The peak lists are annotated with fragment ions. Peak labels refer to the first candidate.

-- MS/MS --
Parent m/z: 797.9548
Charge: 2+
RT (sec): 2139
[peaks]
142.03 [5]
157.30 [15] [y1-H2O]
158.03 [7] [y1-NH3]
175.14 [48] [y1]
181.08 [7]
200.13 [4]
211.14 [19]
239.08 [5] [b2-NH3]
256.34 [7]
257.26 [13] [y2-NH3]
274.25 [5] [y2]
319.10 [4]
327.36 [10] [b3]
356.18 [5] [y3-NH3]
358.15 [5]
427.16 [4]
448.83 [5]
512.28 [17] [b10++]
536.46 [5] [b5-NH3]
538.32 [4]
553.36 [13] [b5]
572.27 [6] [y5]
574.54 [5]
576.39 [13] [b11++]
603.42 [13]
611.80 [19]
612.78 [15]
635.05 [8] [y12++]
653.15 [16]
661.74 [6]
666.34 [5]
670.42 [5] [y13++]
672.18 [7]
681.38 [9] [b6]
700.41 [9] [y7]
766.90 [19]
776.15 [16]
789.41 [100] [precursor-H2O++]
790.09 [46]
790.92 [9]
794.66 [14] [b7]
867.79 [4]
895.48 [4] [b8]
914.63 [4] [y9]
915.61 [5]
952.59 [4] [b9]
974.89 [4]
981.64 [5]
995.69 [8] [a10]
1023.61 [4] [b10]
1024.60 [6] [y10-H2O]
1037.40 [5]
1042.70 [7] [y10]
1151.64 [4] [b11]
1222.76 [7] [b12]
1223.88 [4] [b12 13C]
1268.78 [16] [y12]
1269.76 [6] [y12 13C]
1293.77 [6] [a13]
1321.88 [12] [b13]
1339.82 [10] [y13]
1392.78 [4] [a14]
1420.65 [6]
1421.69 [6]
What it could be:
#1 RVAPEQLTGAQAVVR	99%
Modified residues: none
Monoisotopic mass: 1593.8951 Da
Precursor error: -0.0 ppm
Bond coverage: 12 of 14
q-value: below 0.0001
Source protein: Acetolactate synthase (ilvB, I7FZV4)
Protein positions: 31-45
Species: Mycolicibacterium smegmatis

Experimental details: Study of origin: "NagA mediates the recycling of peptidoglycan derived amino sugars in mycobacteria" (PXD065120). Biological source: Mycolicibacterium smegmatis. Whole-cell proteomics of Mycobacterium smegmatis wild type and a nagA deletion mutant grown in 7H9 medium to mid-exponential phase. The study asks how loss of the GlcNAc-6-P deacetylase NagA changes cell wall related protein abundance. Sample conditions: material: whole cells; medium: Middlebrook 7H9; time: mid-exponential phase (OD600 0.8); genotype: wild type. The sample was digested using trypsin. The measurements were made on Orbitrap Fusion. The fragment scans are low resolution (about ±0.5 m/z).